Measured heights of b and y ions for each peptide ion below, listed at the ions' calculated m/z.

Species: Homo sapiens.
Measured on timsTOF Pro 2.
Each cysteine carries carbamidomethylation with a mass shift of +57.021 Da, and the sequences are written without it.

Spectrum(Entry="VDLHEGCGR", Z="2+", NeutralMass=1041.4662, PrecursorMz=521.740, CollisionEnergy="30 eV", productMz=np.array([392.171, 449.193, 465.246, 578.235, 594.288, 651.310, 715.294, 811.340, 828.378, 943.405]), rel=np.array([376, 999, 505, 978, 333, 301, 118, 301, 258, 365]), ion=["y(3)", "y(4)", "b(4)", "y(5)", "b(5)", "b(6)", "y(6)", "b(7)", "y(7)", "y(8)"])

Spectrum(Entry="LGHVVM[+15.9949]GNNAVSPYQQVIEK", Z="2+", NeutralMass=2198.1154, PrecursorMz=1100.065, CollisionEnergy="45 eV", productMz=np.array([308.172, 407.240, 488.308, 506.309, 616.366, 653.344, 938.451, 1195.589]), rel=np.array([733, 799, 533, 450, 549, 999, 599, 666]), ion=["b(3)", "b(4)", "y(4)", "b(5)", "y(5)", "b(6)", "b(9)", "b(12)"])

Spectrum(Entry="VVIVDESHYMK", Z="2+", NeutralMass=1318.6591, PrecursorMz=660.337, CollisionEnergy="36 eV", productMz=np.array([411.297, 441.217, 526.324, 578.276, 794.350, 909.377, 1008.445, 1121.530, 1220.598]), rel=np.array([357, 999, 143, 728, 300, 571, 285, 371, 400]), ion=["b(4)", "y(3)", "b(5)", "y(4)", "y(6)", "y(7)", "y(8)", "y(9)", "y(10)"])

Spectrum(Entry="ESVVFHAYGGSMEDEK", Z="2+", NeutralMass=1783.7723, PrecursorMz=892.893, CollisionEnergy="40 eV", productMz=np.array([276.155, 316.150, 391.182, 415.219, 520.225, 562.287, 651.265, 699.346, 738.297, 770.383, 852.340, 933.446, 990.468, 1015.404, 1047.489, 1086.441]), rel=np.array([774, 999, 886, 352, 352, 141, 535, 506, 633, 169, 141, 352, 141, 535, 549, 366]), ion=["y(2)", "b(3)", "y(3)", "b(4)", "y(4)", "b(5)", "y(5)", "b(6)", "y(6)", "b(7)", "y(8)", "b(8)", "b(9)", "y(9)", "b(10)", "y(10)"])

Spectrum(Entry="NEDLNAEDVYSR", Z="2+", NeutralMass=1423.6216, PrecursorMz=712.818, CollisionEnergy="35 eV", productMz=np.array([244.093, 262.151, 359.120, 425.214, 472.204, 524.283, 639.310, 657.284, 768.352, 786.326, 839.389, 901.353, 953.432, 1000.422, 1066.516, 1181.543]), rel=np.array([546, 427, 999, 606, 495, 350, 401, 452, 410, 188, 563, 188, 367, 290, 384, 393]), ion=["b(2)", "y(2)", "b(3)", "y(3)", "b(4)", "y(4)", "y(5)", "b(6)", "y(6)", "b(7)", "y(7)", "b(8)", "y(8)", "b(9)", "y(9)", "y(10)"])

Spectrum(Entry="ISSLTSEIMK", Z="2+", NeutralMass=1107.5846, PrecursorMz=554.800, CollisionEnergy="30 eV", productMz=np.array([288.155, 391.237, 401.239, 589.319, 607.312, 708.360, 821.444, 908.476, 995.508]), rel=np.array([639, 679, 250, 340, 430, 999, 370, 270, 100]), ion=["b(3)", "y(3)", "b(4)", "b(6)", "y(5)", "y(6)", "y(7)", "y(8)", "y(9)"])